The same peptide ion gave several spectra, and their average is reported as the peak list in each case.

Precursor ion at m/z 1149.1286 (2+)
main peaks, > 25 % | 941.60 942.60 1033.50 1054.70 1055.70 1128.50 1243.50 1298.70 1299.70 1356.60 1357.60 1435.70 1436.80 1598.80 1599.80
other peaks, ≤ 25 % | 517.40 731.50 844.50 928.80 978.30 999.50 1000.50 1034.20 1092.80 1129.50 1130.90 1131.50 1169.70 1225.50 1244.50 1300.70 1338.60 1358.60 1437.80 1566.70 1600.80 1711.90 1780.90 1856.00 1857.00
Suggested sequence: ITQVGSLYHEDLPITLSAALR
Reliability: 99%
Molecular formula: C103H169N27O32
Monoisotopic mass: 2296.2427 Da
Intensity explained: 88%
Explained peaks: y5 (517.40), y7 (731.50), y8 (844.50), y9 (941.60), y10 (1054.70), y11 (1169.70), y12 (1298.70), y13 (1435.70), y14 (1598.80), y15 (1711.90), y17 (1856.00), y17^2 (928.80), y18^2 (978.30), y20^2 (1092.80), b9 (999.50), b10 (1128.50), b11 (1243.50), b12 (1356.60), b14 (1566.70), b16 (1780.90), b11-H2O (1225.50), b12-H2O (1338.60), y9 isotope (942.60), b9 isotope (1000.50), y10 isotope (1055.70), b10 isotope (1129.50), b11 isotope (1244.50), y12 isotope (1299.70), b12 isotope (1357.60), y13 isotope (1436.80), y14 isotope (1599.80), y17 isotope (1857.00)

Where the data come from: The biological material was derived from Gallus gallus. MS2 fragmentation method: CID. Fragment masses are of low resolution, good to about 0.5 m/z.